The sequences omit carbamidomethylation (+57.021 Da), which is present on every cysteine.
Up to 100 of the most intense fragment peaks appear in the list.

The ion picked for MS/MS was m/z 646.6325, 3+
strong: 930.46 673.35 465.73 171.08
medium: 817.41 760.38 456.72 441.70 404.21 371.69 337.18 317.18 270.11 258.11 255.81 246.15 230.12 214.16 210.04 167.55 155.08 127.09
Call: DGPP(+15.99)GPAGNTGAP(+15.99)GSP(+15.99)GVSGP(+15.99)K - very low, 30%
Measured neutral mass: 1936.876 Da
What each peak is:
317.18 → y3
404.21 → y4
673.35 → y7
337.18 → y7^2
760.38 → y8
817.41 → y9
930.46 → y10
465.73 → y10^2
270.11 → b3
371.69 → y8-H2O^2
456.72 → y10-H2O^2
127.09 → int(GP-CO)
155.08 → int(GP)
171.08 → int(P(+15.99)G)
230.12 → int(TGA)
258.11 → int(P(+15.99)GS)

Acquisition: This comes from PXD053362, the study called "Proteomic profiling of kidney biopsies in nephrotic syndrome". The origin of the sample is Homo sapiens. Sample details: material: laser-microdissected kidney biopsy tissue (FFPE); clinical group: idiopathic nephrotic syndrome. Cleavage enzyme: trypsin. Mass spectrometer: Orbitrap Exploris 480. Fragmentation method: HCD.